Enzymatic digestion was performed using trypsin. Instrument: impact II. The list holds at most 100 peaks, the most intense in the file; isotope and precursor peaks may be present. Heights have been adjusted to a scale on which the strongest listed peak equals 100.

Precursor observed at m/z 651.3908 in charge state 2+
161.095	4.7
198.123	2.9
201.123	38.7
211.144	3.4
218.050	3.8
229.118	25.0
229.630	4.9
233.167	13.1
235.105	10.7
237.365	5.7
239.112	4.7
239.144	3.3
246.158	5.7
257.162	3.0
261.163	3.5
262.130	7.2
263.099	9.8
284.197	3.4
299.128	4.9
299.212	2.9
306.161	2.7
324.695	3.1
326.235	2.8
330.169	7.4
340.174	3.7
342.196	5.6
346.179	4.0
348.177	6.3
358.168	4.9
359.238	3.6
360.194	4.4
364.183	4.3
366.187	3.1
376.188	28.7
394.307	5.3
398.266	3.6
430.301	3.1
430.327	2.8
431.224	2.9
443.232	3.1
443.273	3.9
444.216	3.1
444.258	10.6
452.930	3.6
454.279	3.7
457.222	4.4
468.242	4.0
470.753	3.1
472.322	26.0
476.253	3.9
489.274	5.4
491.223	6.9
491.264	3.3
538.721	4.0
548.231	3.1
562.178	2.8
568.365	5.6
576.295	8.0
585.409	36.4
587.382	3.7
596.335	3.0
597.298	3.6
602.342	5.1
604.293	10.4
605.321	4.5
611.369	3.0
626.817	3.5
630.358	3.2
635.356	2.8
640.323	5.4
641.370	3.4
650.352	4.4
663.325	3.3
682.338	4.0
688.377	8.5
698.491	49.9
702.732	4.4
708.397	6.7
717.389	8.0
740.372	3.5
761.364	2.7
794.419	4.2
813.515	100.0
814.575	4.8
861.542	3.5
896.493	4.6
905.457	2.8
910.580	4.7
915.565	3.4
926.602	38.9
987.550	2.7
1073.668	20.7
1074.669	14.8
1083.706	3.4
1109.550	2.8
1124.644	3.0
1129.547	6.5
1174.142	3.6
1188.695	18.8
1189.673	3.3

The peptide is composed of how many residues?
11 residues.

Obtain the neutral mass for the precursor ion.
A neutral mass of 1300.767 Da follows from (m/z − 1.00728) × 2.

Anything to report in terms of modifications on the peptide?
No, none.

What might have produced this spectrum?
LDFLDILLLAR
Estimated confidence: firm, 99%

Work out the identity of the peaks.
246.158 -> y2; 359.238 -> y3; 472.322 -> y4; 585.409 -> y5; 698.491 -> y6; 813.515 -> y7; 926.602 -> y8; 1073.668 -> y9; 1188.695 -> y10; 229.118 -> b2; 376.188 -> b3; 489.274 -> b4; 604.293 -> b5; 717.389 -> b6; 358.168 -> b3-H2O; 201.123 -> a2; 1074.669 -> y9 13C

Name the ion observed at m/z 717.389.
The signal at m/z 717.389 is annotated b6: the first 6 residues (LDFLDI), charge 1+.

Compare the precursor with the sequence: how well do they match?
m/z (calc) = 651.3950; error = -6.5 ppm.

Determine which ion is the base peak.
m/z 813.515: y7, the last 7 residues (DILLLAR), charge 1+.